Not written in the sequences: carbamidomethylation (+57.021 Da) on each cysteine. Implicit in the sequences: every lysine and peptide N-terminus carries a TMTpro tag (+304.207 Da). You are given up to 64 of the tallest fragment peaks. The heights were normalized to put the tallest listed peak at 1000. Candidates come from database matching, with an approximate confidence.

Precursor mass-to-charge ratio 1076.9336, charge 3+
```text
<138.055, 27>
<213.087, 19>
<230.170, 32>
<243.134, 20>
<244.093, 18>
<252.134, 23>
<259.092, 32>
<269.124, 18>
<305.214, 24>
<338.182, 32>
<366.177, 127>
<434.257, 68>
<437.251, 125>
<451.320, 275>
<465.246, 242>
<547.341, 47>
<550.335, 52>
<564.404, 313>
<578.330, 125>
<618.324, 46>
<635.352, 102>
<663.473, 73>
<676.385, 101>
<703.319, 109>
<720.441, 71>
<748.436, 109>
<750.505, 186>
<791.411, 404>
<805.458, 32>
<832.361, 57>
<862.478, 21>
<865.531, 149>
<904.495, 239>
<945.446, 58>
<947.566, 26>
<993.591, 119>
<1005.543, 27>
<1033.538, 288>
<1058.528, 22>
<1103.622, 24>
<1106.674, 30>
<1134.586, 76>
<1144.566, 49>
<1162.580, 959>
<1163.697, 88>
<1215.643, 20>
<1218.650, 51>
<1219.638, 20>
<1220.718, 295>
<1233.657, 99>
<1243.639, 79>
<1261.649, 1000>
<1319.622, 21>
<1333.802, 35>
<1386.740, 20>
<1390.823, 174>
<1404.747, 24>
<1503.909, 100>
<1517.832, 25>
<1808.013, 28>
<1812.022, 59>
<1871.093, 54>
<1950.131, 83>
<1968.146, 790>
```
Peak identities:
451.320 → y1
564.404 → y2
663.473 → y3
750.505 → y4
865.531 → y5
993.591 → y6
1106.674 → y7
1163.697 → y8
1220.718 → y9
1333.802 → y10
1390.823 → y11
1503.909 → y12
1871.093 → y16
1968.146 → y17
434.257 → b1
547.341 → b2
676.385 → b3
791.411 → b4
904.495 → b5
1033.538 → b6
1162.580 → b7
1261.649 → b8
1950.131 → y17-18
1144.566 → b7-18
1243.639 → b8-18
1005.543 → a6
1134.586 → a7
1233.657 → a8
243.134 → int. LE
244.093 → int. QD
252.134 → int. PPG
259.092 → int. EE
269.124 → int. PGN
366.177 → int. PPGN
465.246 → int. PPGNV
578.330 → int. PPGNVL
305.214 → whole tag
Ranking: {"ELEDLEEVPPGNVLGIGGLQDSVLK": "99%"}
Modifications: only the fixed ones
Elemental formula: C131[13C]14H240N30[15N]4O47
Theoretical neutral mass: 3227.7786 Da
Bonds covered: 21 of 24
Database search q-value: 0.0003

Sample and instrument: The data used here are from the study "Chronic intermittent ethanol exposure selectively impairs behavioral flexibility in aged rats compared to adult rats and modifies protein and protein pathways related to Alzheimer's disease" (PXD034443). The specimen is from Rattus norvegicus. Experimental condition: material: hippocampus; time: young adult (8 weeks old at start); tmt mix: ethanol gavage and water gavage rats; fraction: 20. The proteins had been digested by trypsin. The mass spectrometer was Q Exactive HF.